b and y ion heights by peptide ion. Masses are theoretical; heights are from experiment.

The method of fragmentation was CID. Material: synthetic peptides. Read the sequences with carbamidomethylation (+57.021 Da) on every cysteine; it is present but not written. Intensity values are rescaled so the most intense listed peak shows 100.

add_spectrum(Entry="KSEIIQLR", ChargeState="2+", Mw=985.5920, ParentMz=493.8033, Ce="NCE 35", productMz=[858.504,812.488,771.472,699.404,642.430,571.345,529.346,458.261,429.756,416.262,345.177,288.203,216.134,175.119], I=[100,4,36,2,24,5,28,5,2,12,3,5,4,5], assignment=["y7","b7","y6","b6","y5","b5","y4","b4","y7^2","y3","b3","y2","b2","y1"])

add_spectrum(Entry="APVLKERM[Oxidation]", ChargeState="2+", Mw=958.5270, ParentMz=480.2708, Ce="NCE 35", productMz=[794.488,791.444,692.376,638.387,579.292,509.345,451.197,444.752,397.748,396.226,381.250,346.692,322.154,268.166,169.097,166.053], I=[15,30,67,7,63,11,52,100,26,37,30,11,15,22,19,15], assignment=["b7","y6","y5","b6","y4","b5","y3","y7^2","b7^2","y6^2","b4","y5^2","y2","b3","b2","y1"])

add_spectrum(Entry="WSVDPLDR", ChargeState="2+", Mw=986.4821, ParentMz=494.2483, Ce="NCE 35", productMz=[813.378,801.410,714.378,615.310,500.283,488.214,403.230,373.187,357.693,308.158,290.146,274.119,250.645,175.119], I=[5,27,100,67,92,14,3,3,3,3,11,43,5,10], assignment=["b7","y7","y6","y5","y4","b4","y3","b3","y6^2","y5^2","y2","b2","y4^2","y1"])

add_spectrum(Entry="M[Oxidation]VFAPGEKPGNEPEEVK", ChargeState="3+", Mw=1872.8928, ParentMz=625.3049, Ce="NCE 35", productMz=[998.479,864.401,814.867,740.868,705.349,656.823,601.319,563.791,562.269,499.743,465.217,394.180,247.111], I=[2,2,100,34,65,2,2,1,2,2,7,9,6], assignment=["y9","b16^2","b15^2","y14^2","y13^2","y12^2","y5","y10^2","b5","y9^2","b4","b3","b2"])

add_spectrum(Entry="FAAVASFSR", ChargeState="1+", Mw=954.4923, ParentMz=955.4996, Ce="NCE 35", productMz=[808.431,781.388,737.394,694.356,666.357,567.289,547.287,496.251,460.255,409.219,389.218,290.150], I=[53,91,90,43,100,76,46,90,50,56,66,66], assignment=["y8","b8","y7","b7","y6","y5","b6","y4","b5","y3","b4","b3"])

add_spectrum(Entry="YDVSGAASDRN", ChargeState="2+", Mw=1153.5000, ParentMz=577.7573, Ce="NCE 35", productMz=[1022.454,991.444,876.417,866.353,777.349,751.326,690.317,664.294,633.295,593.257,562.258,522.219,511.731,496.226,491.221,465.198,438.712,404.189,389.178,378.166,289.162,279.098], I=[16,5,38,5,100,5,68,26,30,18,69,11,38,4,58,21,26,17,2,22,6,34], assignment=["b10","y10","y9","b9","y8","b8","y7","b7","y6","b6","y5","b5","b10^2","y10^2","y4","b4","y9^2","y3","y8^2","b3","y2","b2"])

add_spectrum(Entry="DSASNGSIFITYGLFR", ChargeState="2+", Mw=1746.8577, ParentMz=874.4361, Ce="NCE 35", productMz=[1573.753,1474.769,1426.685,1387.737,1313.601,1273.694,1256.579,1216.672,1129.641,1093.516,1016.556,992.468,879.384,869.488,816.923,773.407,756.404,737.888,732.316,694.372,655.356,619.232,532.200,492.293,475.178,435.271,361.135,322.187], I=[2,2,4,8,4,19,7,9,23,9,100,21,1,13,4,8,81,18,14,1,31,4,2,33,2,6,2,9], assignment=["b15","y13","b14","y12","b13","y11","b12","y10","y9","b11","y8","b10","b9","y7","y15^2","y14^2","y6","y13^2","b8","y12^2","y5","b7","b6","y4","b5","y3","b4","y2"])

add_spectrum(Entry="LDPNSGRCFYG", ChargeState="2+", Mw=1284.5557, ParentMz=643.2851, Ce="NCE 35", productMz=[1057.452,1047.468,846.356,759.324,605.769,586.743,529.230,527.246,524.237,440.214,239.103], I=[3,4,2,2,33,2,100,1,2,1,3], assignment=["y9","b9","y7","y6","b10^2","y10^2","y9^2","b5","b9^2","b4","y2"])